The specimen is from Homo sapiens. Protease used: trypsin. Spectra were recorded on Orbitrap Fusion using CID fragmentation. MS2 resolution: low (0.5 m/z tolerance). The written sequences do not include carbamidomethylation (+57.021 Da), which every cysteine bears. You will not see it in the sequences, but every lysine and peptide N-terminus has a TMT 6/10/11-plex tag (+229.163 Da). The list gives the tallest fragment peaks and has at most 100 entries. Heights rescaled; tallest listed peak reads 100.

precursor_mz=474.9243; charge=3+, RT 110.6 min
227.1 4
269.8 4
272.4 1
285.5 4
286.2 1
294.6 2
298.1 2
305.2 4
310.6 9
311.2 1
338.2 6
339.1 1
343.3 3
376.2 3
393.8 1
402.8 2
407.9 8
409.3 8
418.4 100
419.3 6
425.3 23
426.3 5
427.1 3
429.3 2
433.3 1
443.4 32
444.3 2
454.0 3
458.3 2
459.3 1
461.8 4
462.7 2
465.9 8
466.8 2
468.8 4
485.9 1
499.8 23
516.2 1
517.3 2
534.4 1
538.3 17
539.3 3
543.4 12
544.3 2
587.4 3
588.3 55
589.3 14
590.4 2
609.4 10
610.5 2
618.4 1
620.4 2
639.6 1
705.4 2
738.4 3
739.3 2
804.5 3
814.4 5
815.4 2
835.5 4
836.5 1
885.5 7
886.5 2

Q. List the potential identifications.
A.
1. WTAPEAISYR	very high, 99%

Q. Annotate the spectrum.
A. y5²⁺ (305.2); y2 (338.2); b5²⁺ (407.9); y7²⁺ (418.4); y3 (425.3); y3 iso1 (426.3); b6²⁺ (443.4); b7²⁺ (499.8); y4 (538.3); y4 iso1 (539.3); b8²⁺ (543.4); b3 (588.3); b3 iso1 (589.3); y5 (609.4); y5 iso1 (610.5); y6 (738.4); y6 iso1 (739.3); b5 (814.4); b5 iso1 (815.4); y7 (835.5); y7 iso1 (836.5); b6 (885.5); b6 iso1 (886.5)